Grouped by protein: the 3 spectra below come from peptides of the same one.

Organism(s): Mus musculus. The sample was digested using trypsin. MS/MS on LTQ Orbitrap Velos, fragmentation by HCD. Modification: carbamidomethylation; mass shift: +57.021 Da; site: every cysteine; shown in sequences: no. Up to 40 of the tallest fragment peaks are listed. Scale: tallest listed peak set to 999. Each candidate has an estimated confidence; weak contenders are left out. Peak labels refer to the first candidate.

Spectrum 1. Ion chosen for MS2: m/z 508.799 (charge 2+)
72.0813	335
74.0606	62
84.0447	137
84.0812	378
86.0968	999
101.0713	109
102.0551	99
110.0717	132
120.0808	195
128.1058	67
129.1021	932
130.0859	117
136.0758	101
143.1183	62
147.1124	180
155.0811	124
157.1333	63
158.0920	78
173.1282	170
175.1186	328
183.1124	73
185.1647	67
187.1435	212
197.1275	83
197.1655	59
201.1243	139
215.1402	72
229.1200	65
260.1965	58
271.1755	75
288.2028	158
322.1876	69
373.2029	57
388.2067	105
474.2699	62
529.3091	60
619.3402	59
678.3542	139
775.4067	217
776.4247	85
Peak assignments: E-18 immonium = 84.0447, K-17 immonium = 84.0812, L/I immonium = 86.0968, E immonium = 102.0551, F immonium = 120.0808, y1-17 = 158.0920, y1 = 175.1186, y4-17^2 = 229.1200, y2-17 = 271.1755, y2 = 288.2028, y7^2 = 388.2067, y4 = 474.2699, y6 = 678.3542, y7 = 775.4067
Peptide matches:
1) KLPGFGEIR: 0.99

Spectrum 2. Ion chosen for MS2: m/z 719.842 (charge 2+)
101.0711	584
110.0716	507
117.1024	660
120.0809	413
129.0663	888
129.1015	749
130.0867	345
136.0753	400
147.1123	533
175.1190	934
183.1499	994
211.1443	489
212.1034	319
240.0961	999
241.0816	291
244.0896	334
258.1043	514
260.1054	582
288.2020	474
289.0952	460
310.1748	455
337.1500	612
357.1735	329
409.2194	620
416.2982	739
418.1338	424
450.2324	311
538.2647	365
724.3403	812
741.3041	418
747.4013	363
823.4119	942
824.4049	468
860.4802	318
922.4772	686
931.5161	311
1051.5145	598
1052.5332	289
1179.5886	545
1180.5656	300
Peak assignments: Q immonium = 101.0711, Y immonium = 136.0753, y1 = 175.1190, b2 = 260.1054, y3 = 409.2194, y4 = 538.2647, y5 = 724.3403, y6 = 823.4119, y7 = 922.4772, y8 = 1051.5145, y9 = 1179.5886
Peptide matches:
1) VCQEVVWEAYR: 0.99
Probable second peptide in the scan: EQLDQANLANQALSEDIRK, charge 3, m/z 719.37; its peaks: y1 = 147.1123, y3 = 416.2982, y6 = 747.4013, y7 = 860.4802, y8 = 931.5161

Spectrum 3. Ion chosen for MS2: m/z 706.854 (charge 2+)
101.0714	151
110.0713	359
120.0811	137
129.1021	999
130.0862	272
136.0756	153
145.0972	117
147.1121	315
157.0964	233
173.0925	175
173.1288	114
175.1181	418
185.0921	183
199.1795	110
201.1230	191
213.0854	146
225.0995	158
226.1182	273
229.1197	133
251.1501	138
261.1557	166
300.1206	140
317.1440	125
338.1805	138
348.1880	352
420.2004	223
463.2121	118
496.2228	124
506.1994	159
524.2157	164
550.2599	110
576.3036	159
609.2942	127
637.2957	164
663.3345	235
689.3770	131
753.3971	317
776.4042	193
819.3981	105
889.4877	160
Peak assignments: H immonium = 110.0713, y1-18 = 129.1021, y1-17 = 130.0862, y1 = 147.1121, a2 = 157.0964, int(LS-28) = 173.1288, b2 = 185.0921, int(LS) = 201.1230, int(PD) = 213.0854, int(SH) = 225.0995, int(LD) = 229.1197, int(HL) = 251.1501, y2 = 261.1557, b3 = 300.1206, int(SHL) = 338.1805, y3 = 348.1880, y4 = 463.2121, b5-18 = 506.1994, b5 = 524.2157, int(PDSHL) = 550.2599, y5 = 576.3036, b6 = 637.2957, y6 = 663.3345, y7 = 776.4042, b8-18 = 819.3981, y8 = 889.4877
Peptide matches:
1) SPDSHLLSLDSNK: 0.99

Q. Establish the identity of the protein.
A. Interphotoreceptor matrix proteoglycan 1 (Impg1, Q8R1W8).

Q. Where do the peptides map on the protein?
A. VCQEVVWEAYR (100-110), KLPGFGEIR (279-287), SPDSHLLSLDSNK (320-332).

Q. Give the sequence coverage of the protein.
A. 33 of 798 residues, which is 4%.